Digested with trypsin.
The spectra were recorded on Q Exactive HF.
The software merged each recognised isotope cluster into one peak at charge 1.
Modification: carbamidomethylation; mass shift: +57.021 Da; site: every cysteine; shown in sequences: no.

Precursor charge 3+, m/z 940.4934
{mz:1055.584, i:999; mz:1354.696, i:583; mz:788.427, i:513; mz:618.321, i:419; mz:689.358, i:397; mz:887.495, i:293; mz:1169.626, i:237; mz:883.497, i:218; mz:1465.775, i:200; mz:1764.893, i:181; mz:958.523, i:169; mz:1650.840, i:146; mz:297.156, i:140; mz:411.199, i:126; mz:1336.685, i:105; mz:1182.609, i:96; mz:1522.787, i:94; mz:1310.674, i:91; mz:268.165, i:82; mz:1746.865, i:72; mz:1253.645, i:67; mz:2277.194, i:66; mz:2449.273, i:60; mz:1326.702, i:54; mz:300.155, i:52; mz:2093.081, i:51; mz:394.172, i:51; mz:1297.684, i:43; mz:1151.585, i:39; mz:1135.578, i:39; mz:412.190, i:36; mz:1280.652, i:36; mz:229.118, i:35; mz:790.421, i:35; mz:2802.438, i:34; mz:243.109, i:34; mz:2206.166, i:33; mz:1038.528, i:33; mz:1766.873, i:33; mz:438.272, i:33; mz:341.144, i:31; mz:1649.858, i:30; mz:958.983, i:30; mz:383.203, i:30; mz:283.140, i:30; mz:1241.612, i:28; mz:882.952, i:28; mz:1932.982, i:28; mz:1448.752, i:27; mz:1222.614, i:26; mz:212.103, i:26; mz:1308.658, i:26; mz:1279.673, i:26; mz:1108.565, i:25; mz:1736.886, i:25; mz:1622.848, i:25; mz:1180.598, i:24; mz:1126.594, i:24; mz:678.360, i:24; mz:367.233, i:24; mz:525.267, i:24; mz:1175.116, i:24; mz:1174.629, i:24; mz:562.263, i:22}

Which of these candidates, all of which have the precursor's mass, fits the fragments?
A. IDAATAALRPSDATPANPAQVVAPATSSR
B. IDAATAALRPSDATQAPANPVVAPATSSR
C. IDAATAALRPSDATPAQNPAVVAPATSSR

IDAATAALRPSDATPAQNPAVVAPATSSR, option C. Totals of matched b and y ions: 20 for A, 20 for B and 26 for C.

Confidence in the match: almost certain
Peaks accounted for:
* 1055.58 = y11
* 1354.70 = b14
* 788.43 = y8
* 618.32 = y6
* 689.36 = y7
* 887.50 = y9
* 1169.63 = y12
* 883.50 = b9
* 1465.78 = y15
* 1764.89 = b18
* 958.52 = y10
* 1650.84 = b17
* 297.16 = internal-PAQ
* 411.20 = internal-PAQN
* 1336.69 = b14-H2O
* 1182.61 = b12
* 1522.79 = b16
* 268.17 = internal-PAV
* 1746.87 = b18-H2O
* 1253.65 = b13
* 2277.19 = y23
* 2449.27 = y25
* 1326.70 = a14
* 300.16 = b3
* 2093.08 = y21
* 1297.68 = y13
* 1280.65 = y13-NH3
* 229.12 = b2
* 243.11 = internal-QN
* 2206.17 = y22
* 1038.53 = y21-NH3++
* 438.27 = internal-PAVVA
* 283.14 = internal-NPA
* 882.95 = b18++
* 1932.98 = b20
* 1448.75 = y15-NH3
* 212.10 = internal-NP
* 1279.67 = b27++
* 1736.89 = a18
* 1622.85 = a17
* 367.23 = internal-PAVV
* 525.27 = b6-H2O
* 1174.63 = y24++